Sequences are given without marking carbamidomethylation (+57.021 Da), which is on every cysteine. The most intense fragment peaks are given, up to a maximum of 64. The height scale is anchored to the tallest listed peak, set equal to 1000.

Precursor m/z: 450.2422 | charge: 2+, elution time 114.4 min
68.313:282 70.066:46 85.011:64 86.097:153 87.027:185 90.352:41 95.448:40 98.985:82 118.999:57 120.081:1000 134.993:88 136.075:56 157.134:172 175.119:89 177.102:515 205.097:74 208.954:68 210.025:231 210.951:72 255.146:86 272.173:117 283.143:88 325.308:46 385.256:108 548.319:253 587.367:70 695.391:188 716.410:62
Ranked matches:
- GFFYLPR (99%)
Calculated mass: 898.4701 Da
Precursor error: -0.3 ppm
Explained intensity: 62%
Bonds covered: 5 of 6
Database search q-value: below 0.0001
Measured neutral mass: 898.470 Da
Stretches of unproven order: G1-F2
Interpreted peaks: imm. P 70.066; imm. L/I 86.097; imm. F 120.081; imm. Y 136.075; y1 175.119; a2 177.102; b2 205.097; y2-NH3 255.146; y2 272.173; y3 385.256; y4 548.319; y5 695.391

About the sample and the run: The study covers Leishmania tarentolae and Trypanosoma cruzi cruzi. Protease for the digest: trypsin. Acquisition was done on Q Exactive.